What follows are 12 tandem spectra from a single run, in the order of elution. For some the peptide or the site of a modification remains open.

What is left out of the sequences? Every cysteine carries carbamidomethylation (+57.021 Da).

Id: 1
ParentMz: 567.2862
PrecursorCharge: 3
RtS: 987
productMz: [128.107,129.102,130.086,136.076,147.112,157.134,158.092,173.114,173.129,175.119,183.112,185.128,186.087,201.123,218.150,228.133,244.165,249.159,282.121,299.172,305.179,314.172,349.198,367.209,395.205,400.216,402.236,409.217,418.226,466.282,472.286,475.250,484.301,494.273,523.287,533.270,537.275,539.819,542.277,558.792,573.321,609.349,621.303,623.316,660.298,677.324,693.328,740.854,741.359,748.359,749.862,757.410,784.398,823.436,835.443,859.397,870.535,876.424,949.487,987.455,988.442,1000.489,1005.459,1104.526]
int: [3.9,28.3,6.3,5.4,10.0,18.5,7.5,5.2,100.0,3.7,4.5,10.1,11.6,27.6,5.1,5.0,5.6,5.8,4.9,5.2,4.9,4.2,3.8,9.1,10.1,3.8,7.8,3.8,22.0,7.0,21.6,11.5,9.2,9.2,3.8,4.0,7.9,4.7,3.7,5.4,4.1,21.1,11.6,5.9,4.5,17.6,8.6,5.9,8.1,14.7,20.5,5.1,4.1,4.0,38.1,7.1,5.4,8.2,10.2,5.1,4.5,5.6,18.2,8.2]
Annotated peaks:
  129.102 y1-H2O+
  130.086 y1-NH3+
  147.112 y1+
  158.092 NA-CO internal
  173.129 a2+
  183.112 b2-H2O+
  186.087 NA internal
  201.123 b2+
  218.150 y2+
  282.121 GSH internal
  395.205 LGSH internal
  533.270 y5+
  621.303 y12++
  660.298 y7-NH3+
  677.324 y7+
  693.328 y14++
  740.854 y15-H2O++
  741.359 b15++
  748.359 y8+
  749.862 y15++
  823.436 b8+
  859.397 y9-NH3+
  876.424 y9+
  987.455 y10-H2O+
  988.442 y10-NH3+
  1005.459 y10+
  1104.526 y11+
Best candidate: TVLGSHVEQAGSSNNAK at M+1
Reliability: secure
Modifications: none; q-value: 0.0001; Protein match: Alanine--tRNA ligase (alaS, B0MDQ1); Precursor neutral mass: 1698.837 Da (M+1 peak)

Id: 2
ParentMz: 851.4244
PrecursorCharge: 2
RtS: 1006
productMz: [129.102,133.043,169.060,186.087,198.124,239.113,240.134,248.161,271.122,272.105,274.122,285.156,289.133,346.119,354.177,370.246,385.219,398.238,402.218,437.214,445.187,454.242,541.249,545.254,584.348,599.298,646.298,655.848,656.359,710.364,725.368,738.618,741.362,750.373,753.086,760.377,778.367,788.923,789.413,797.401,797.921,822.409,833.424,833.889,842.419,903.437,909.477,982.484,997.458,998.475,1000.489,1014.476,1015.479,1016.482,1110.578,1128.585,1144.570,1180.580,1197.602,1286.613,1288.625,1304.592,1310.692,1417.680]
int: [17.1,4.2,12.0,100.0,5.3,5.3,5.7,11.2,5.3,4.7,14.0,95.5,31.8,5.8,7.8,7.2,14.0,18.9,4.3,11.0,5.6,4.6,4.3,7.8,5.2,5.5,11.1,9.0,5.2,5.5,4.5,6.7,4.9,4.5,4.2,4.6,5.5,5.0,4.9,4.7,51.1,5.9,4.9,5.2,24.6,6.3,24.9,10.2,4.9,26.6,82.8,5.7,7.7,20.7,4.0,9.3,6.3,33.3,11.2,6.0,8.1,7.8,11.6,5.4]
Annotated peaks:
  129.102 y1-H2O+
  133.043 C(cam) immonium
  169.060 b2-NH3+
  186.087 b2+
  239.113 HT internal
  248.161 y2+
  274.122 LC internal
  285.156 b3+
  289.133 CK internal
  370.246 a4+
  385.219 y3+
  398.238 b4+
  402.218 LCK internal
  541.249 b5-NH3+
  545.254 y4+
  646.298 y5+
  741.362 y6-H2O+
  750.373 y13-NH3++
  778.367 b14++
  842.419 prec-H2O++
  903.437 y8+
  998.475 y9-H2O+
  1016.482 y9+
  1144.570 y10+
  1286.613 y11-H2O+
  1304.592 y11+
  1417.680 y12+
Best candidate: GQVLCKP[Oxidation]GSITCHTK
Reliability: favoured
Precursor neutral mass: 1700.834 Da

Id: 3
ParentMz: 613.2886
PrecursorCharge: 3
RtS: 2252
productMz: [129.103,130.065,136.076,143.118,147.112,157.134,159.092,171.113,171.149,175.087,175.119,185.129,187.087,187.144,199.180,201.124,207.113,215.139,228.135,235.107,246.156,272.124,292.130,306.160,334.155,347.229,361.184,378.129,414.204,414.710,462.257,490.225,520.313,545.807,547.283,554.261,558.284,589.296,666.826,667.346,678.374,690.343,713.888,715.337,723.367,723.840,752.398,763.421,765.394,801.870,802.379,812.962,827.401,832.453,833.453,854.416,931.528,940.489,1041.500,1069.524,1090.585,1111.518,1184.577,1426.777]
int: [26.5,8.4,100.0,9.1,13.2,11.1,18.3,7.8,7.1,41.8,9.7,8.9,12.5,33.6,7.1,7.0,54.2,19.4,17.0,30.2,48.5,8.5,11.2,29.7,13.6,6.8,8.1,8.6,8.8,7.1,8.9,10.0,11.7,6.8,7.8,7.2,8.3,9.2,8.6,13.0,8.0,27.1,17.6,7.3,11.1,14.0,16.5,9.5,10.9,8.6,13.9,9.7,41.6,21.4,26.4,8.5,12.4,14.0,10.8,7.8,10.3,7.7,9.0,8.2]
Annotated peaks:
  136.076 Y immonium
  175.119 y1+
  201.124 TV internal
  207.113 a2+
  228.135 AGV internal
  235.107 b2+
  246.156 y2+
  272.124 GVD internal
  292.130 b3+
  361.184 y3+
  378.129 DFD internal
  414.204 y7++
  490.225 y4+
  589.296 y5+
  690.343 y6+
  723.840 y12++
  801.870 y14++
  802.379 y14++ isotope
  827.401 y7+
  940.489 y8+
  1069.524 y9+
Best candidate: YAGVDFDEIHTVEDAR at M+1
Reliability: secure
Modifications: none; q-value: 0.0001; Protein match: Lysine--tRNA ligase (lysS, B0M9C2); Precursor neutral mass: 1836.844 Da (M+1 peak)

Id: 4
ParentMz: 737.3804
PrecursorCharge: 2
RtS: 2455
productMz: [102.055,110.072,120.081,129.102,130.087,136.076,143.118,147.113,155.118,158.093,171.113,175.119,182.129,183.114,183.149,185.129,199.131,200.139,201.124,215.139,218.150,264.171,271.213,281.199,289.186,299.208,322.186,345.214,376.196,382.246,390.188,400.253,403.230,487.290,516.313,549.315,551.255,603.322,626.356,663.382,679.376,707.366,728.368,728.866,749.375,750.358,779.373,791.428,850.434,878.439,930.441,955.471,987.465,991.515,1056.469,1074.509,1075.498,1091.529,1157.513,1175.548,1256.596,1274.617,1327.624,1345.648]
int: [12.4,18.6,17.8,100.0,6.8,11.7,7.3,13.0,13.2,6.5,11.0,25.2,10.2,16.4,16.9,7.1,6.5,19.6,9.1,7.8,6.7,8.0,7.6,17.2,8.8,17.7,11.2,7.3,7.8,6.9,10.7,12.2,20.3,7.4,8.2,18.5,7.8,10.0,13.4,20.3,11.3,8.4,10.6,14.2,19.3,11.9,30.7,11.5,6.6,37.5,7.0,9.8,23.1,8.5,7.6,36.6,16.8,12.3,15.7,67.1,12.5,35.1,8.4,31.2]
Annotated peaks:
  120.081 F immonium
  136.076 Y immonium
  143.118 AV-CO internal
  158.093 y1-NH3+
  171.113 AV internal
  175.119 y1+
  182.129 b2-H2O+
  183.114 b2-NH3+
  200.139 b2+
  201.124 VT internal
  271.213 a3+
  281.199 b3-H2O+
  299.208 b3+
  322.186 y2+
  382.246 b4-H2O+
  400.253 b4+
  487.290 b5+
  549.315 y4+
  679.376 a7+
  707.366 b7+
  728.368 prec-H2O++
  728.866 prec-NH3++
  750.358 y5-NH3+
  930.441 y6+
  987.465 y7+
  1056.469 y8-H2O+
  1074.509 y8+
  1175.548 y9+
  1256.596 y10-H2O+
  1274.617 y10+
  1327.624 y11-H2O+
  1345.648 y11+
Best candidate: KAVTSGYW[Dioxidation]NLFR
Reliability: probable
Modifications: dioxidation on W8; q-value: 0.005; Protein match: Pyruvate:ferredoxin oxidoreductase (nifJ, B0MBA7); Precursor neutral mass: 1472.746 Da

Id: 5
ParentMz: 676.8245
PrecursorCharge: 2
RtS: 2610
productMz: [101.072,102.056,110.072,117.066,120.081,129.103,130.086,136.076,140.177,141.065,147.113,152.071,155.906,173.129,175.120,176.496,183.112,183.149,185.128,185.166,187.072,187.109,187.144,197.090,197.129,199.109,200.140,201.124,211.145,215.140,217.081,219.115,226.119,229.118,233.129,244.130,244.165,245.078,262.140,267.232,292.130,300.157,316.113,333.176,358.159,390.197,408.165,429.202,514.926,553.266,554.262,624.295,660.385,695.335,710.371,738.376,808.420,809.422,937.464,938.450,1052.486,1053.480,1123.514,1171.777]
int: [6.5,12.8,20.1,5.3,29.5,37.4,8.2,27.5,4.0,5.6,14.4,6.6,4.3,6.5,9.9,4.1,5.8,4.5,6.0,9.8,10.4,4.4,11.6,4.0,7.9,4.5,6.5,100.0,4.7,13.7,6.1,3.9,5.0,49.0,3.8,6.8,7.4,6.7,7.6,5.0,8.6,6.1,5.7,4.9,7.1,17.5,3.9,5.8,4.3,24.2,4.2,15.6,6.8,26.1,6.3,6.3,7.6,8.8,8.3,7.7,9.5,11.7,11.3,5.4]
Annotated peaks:
  102.056 E immonium
  129.103 y1-H2O+
  130.086 y1-NH3+
  136.076 Y immonium
  147.113 y1+
  185.128 LA internal
  187.072 AD internal
  201.124 a2+
  217.081 DE-CO internal
  229.118 b2+
  244.130 y2-H2O+
  245.078 DE internal
  262.140 y2+
  292.130 AYG internal
  300.157 b3+
  316.113 ADE internal
  333.176 y3+
  358.159 DEL internal
  390.197 y4+
  553.266 y5+
  624.295 y6+
  695.335 y7+
  808.420 y8+
  809.422 y8+ isotope
  937.464 y9+
  1052.486 y10+
  1123.514 y11+
Best candidate: DLADELAAYGADK at M+1
Reliability: secure
Modifications: none; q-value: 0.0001; Protein match: Electron transfer flavoprotein FAD-binding domain protein (etfA, B0M9M9); Precursor neutral mass: 1351.634 Da (M+1 peak)

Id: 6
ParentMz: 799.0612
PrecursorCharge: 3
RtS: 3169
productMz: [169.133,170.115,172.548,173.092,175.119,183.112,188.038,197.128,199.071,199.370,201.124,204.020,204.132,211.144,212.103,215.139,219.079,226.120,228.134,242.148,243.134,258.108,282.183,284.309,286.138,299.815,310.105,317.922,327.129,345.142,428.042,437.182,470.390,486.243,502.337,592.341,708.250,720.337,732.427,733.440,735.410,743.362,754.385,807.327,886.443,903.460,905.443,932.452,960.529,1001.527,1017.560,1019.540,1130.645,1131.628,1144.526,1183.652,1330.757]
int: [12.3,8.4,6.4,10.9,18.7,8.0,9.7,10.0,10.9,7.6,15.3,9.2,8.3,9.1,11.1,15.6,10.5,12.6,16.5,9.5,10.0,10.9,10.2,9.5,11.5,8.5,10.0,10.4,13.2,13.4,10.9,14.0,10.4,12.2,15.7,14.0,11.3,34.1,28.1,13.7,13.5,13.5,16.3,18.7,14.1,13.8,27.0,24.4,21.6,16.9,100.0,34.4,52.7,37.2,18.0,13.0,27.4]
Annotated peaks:
  173.092 b2+
  212.103 b3-H2O+
  327.129 QES-H2O internal
  345.142 QES internal
  502.337 y4+
  708.250 b7+
  732.427 y6+
  807.327 b8+
  1017.560 y9+
  1130.645 y10+
  1330.757 y12+
Best candidate: ATGM[Oxidation]DTDVQESLLGDITENLKK at M+1
Reliability: favoured
Other candidates: ATGM[Oxidation]DTDVQ[Deamidated]ESLLGDITENLKK - outside chance
Either deamidation, or the instrument picked a heavier isotope.
Protein match: Glutamate--ammonia ligase, catalytic domain protein (glnA, B0MIV8); Precursor neutral mass: 2394.162 Da (M+1 peak)

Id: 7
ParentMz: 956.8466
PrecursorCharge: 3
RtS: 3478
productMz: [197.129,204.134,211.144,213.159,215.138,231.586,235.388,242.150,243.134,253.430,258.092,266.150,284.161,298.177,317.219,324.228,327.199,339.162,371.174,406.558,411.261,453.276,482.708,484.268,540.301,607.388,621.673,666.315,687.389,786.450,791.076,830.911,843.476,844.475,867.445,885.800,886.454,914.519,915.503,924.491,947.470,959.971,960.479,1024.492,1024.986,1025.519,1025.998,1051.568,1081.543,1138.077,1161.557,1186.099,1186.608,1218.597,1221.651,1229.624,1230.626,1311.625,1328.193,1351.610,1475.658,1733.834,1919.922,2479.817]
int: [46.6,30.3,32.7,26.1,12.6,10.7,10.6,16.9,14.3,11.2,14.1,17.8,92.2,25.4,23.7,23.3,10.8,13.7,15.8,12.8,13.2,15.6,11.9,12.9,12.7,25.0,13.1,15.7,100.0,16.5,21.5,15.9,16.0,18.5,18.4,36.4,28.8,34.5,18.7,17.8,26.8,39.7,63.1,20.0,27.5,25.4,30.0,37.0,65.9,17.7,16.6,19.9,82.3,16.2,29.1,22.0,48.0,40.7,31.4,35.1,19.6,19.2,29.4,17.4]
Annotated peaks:
  204.134 y2+
  213.159 b2+
  266.150 PVS-H2O internal
  284.161 PVS internal
  298.177 SPL internal
  317.219 y3+
  324.228 PLL internal
  371.174 PCI internal
  411.261 SPLL internal
  687.389 y6+
  786.450 y7+
  843.476 y8+
  844.475 y8+ isotope
  867.445 y16++
  914.519 y9+
  960.479 y18++
  1024.986 y19++
  1051.568 y10+
  1081.543 y20++
  1138.077 y21++
  1186.608 y22++
  1328.193 y25++
  1733.834 y16+
  1919.922 y18+
Best candidate: VLPVSPLLEGEYGQ[Deamidated]YGIHAGVPCIIGK at M+1
Reliability: probable
Other candidates: VLPVSPLLEGEYGQYGIHAGVPCIIGK at M+2 - outside chance
Either deamidation, or the instrument picked a heavier isotope.
Modifications: deamidation on Q14; Protein match: L-lactate dehydrogenase (ldh, B0MJF7); Precursor neutral mass: 2867.518 Da (M+1 peak)

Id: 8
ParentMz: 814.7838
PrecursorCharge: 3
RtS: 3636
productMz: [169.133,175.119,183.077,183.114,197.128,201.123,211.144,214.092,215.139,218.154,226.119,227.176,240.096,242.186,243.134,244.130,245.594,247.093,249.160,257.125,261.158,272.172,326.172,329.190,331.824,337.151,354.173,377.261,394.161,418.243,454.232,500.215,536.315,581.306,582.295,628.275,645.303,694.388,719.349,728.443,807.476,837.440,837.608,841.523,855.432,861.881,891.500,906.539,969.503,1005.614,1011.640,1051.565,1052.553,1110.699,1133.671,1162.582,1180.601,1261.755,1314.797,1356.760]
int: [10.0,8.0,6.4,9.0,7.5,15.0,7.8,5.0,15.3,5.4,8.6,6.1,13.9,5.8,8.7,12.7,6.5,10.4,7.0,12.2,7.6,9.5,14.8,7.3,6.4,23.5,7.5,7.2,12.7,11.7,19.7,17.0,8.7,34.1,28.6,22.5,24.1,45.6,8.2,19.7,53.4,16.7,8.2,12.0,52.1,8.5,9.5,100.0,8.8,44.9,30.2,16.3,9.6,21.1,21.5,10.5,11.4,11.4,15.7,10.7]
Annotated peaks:
  169.133 PV-CO internal
  175.119 y1+
  197.128 PV internal
  211.144 PL internal
  226.119 b2+
  227.176 II internal
  244.130 AAT internal
  257.125 QQ internal
  326.172 PVE internal
  329.190 y3-H2O+
  337.151 b3-NH3+
  354.173 b3+
  418.243 y4+
  454.232 PVEQ internal
  500.215 b4-NH3+
  581.306 y5+
  628.275 b5-NH3+
  645.303 b5+
  694.388 y6+
  807.476 y7+
  837.440 b7-H2O+
  855.432 b7+
  906.539 y8+
  1005.614 y9+
  1051.565 b9+
  1133.671 y10+
  1162.582 b10-H2O+
  1180.601 b10+
Best candidate: QPQYQPLPVEQQVVIIYAATR at M+1
Reliability: secure
Modifications: none; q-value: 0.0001; Protein match: ATP synthase subunit alpha (atpA, B0MFM7); Precursor neutral mass: 2441.330 Da (M+1 peak)

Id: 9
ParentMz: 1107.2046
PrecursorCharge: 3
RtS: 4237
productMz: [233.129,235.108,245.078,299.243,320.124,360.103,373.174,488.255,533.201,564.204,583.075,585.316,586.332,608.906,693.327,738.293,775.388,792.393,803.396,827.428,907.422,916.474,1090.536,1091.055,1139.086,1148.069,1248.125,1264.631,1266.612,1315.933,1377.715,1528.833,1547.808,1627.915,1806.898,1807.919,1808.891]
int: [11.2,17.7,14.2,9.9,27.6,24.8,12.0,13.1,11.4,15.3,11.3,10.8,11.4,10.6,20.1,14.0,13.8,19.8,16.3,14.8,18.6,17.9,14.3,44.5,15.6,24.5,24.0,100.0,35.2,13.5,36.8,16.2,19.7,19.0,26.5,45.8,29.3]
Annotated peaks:
  245.078 DE internal
  320.124 b3+
  360.103 DED internal
  373.174 LGSD internal
  693.327 y5+
  792.393 y6+
  907.422 y7+
  1148.069 y20++
  1248.125 y22++
  1264.631 y10+
  1377.715 y11+
  1547.808 y13+
  1806.898 y16+
Best candidate: GFDEDFLTVN[Deamidated]PYLGSDGILPFIDVCKEEK at M+1
Reliability: probable
Modifications: deamidation on N10; Protein match: Orotidine 5'-phosphate decarboxylase (pyrF, B0MGR1); Precursor neutral mass: 3318.592 Da (M+1 peak)

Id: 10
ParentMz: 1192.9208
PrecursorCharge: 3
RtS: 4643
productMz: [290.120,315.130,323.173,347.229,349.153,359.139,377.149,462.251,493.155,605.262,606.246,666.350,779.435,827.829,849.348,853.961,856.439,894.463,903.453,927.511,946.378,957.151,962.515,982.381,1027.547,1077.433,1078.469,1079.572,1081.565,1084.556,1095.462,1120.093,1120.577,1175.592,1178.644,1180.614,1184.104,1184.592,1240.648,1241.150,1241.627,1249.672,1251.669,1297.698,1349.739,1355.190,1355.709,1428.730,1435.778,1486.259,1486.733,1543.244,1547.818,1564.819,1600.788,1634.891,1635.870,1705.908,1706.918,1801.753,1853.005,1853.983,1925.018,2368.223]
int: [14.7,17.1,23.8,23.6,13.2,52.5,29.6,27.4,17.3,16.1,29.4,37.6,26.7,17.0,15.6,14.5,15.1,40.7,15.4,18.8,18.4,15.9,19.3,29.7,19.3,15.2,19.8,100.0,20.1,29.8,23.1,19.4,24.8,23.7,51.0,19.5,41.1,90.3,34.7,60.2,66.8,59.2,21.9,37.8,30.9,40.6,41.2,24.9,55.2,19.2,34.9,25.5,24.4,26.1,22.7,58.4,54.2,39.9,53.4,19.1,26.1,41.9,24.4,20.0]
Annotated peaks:
  290.120 b3+
  315.130 EAN internal
  347.229 y3+
  349.153 a4+
  359.139 b4-H2O+
  377.149 b4+
  462.251 y4+
  605.262 b6+
  666.350 y6+
  779.435 y7+
  849.348 b8-H2O+
  853.961 y17++
  894.463 y8+
  982.381 b9+
  1027.547 y20++
  1079.572 y10+
  1084.556 y21++
  1095.462 b10+
  1120.093 y22++
  1175.592 y23-H2O++
  1178.644 y11+
  1184.592 y23++
  1241.150 y24++
  1249.672 y12+
  1297.698 y25++
  1355.190 y26++
  1428.730 y27++
  1435.778 y14+
  1486.259 y28++
  1547.818 y15-NH3+
  1564.819 y15+
  1635.870 y16+
  1706.918 y17+
  1853.983 y18+
  1925.018 y19+
  2368.223 y23+
Best candidate: TGMSIDDFDLIEANEAFAAQ[Deamidated]SVAVGKDLGFDLSK at M+1
Reliability: uncertain
Other candidates: TGMSIDDFDLIEAN[Deamidated]EAFAAQSVAVGKDLGFDLSK at M+1 - outside chance; TGMSIDDFDLIEANEAFAAQSVAVGKDLGFDLSK at M+2 - outside chance
Either deamidation, or the instrument picked a heavier isotope.
Protein match: Acetyl-CoA acetyltransferase (ANACAC_00256, B0M9N4); Precursor neutral mass: 3575.741 Da (M+1 peak)

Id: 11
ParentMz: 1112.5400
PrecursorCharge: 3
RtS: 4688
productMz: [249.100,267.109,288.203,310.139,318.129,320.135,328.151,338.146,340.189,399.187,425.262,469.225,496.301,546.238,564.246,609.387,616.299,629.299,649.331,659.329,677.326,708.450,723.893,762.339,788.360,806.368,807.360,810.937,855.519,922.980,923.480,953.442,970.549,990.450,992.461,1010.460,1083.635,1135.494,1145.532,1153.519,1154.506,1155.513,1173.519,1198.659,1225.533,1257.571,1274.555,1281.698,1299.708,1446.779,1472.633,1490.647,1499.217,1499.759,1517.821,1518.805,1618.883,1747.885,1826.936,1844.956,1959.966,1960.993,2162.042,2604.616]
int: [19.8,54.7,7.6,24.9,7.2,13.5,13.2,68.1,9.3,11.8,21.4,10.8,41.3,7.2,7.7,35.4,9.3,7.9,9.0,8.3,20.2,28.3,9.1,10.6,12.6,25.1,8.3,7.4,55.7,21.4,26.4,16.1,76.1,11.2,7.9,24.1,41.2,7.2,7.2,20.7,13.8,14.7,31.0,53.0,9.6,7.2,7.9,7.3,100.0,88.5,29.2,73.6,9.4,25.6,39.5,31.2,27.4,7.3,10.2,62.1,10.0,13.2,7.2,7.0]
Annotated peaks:
  249.100 b2-H2O+
  267.109 b2+
  288.203 y2+
  310.139 PET-H2O internal
  318.129 TTD internal
  320.135 b3-H2O+
  328.151 PET internal
  338.146 b3+
  340.189 PEI internal
  399.187 PETA internal
  425.262 y3+
  496.301 y4+
  546.238 b5-H2O+
  564.246 b5+
  609.387 y5+
  616.299 PEIEF internal
  649.331 a6+
  677.326 b6+
  708.450 y6+
  723.893 y12++
  788.360 b7-H2O+
  806.368 b7+
  855.519 y7+
  922.980 y16++
  923.480 y16++ isotope
  953.442 b8+
  970.549 y8+
  992.461 b9-H2O+
  1010.460 b9+
  1083.635 y9+
  1145.532 a10+
  1155.513 b10-H2O+
  1173.519 b10+
  1198.659 y10+
  1274.555 b11+
  1281.698 y11-H2O+
  1299.708 y11+
  1446.779 y12+
  1472.633 b13-H2O+
  1490.647 b13+
  1499.217 y26++
  1517.821 y13+
  1618.883 y14+
  1747.885 y15+
  1826.936 y16-H2O+
  1844.956 y16+
  1959.966 y17+
Best candidate: EHAPEIEFGYTTDPETAFTDIDFVLAHIR at M+1
Reliability: secure
Modifications: none; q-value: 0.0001; Protein match: Maltose-6'-phosphate glucosidase MalH (malH, B0MHY0); Precursor neutral mass: 3334.598 Da (M+1 peak)

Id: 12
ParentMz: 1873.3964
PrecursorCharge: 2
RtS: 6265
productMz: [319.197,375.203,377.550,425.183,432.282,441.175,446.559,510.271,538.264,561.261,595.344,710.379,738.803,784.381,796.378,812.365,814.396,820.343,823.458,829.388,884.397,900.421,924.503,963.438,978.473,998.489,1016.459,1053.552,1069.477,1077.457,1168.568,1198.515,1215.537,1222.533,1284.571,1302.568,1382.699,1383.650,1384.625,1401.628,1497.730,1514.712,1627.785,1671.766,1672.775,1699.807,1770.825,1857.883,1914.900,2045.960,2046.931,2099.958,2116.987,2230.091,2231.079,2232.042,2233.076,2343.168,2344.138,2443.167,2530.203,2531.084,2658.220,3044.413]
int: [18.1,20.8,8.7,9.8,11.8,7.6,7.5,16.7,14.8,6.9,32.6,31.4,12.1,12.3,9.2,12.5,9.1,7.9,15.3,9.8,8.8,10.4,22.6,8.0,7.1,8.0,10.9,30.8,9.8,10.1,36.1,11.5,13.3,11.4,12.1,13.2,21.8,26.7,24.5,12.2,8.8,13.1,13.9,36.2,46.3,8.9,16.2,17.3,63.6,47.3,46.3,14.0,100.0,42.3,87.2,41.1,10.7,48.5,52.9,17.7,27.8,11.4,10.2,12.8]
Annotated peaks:
  319.197 y3+
  375.203 b3+
  425.183 FNY internal
  432.282 y4+
  441.175 NYY internal
  510.271 a4+
  538.264 b4+
  595.344 y5+
  710.379 y6+
  812.365 b7-NH3+
  823.458 y7+
  829.388 b7+
  900.421 b8+
  924.503 y8+
  1053.552 y9+
  1069.477 b10-NH3+
  1168.568 y10+
  1198.515 b11-NH3+
  1215.537 b11+
  1284.571 b12-H2O+
  1302.568 b12+
  1382.699 y12+
  1384.625 b13-NH3+
  1401.628 b13+
  1514.712 b14+
  1627.785 b15+
  1671.766 y14+
  1672.775 y14+ isotope
  1770.825 y15+
  1857.883 y16+
  1914.900 y17+
  2045.960 y18+
  2099.958 y19-NH3+
  2116.987 y19+
  2230.091 y20+
  2231.079 y20+ isotope
  2343.168 y21+
Best candidate: LFNYYGAADAESVIIAMGSVCETIDETIDYLTAK at M+2
Reliability: secure
Modifications: only the fixed ones; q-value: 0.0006; Protein match: Pyruvate:ferredoxin oxidoreductase (nifJ, B0MBA7); Precursor neutral mass: 3744.778 Da (M+2 peak)

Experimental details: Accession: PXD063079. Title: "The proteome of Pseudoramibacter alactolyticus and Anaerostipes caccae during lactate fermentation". The study covers Anaerostipes caccae and Pseudoramibacter alactolyticus. Sample conditions: material: cells; time: mid-exponential phase. Protease for the digest: trypsin. MS2 spectra: HCD, acquired on Q Exactive.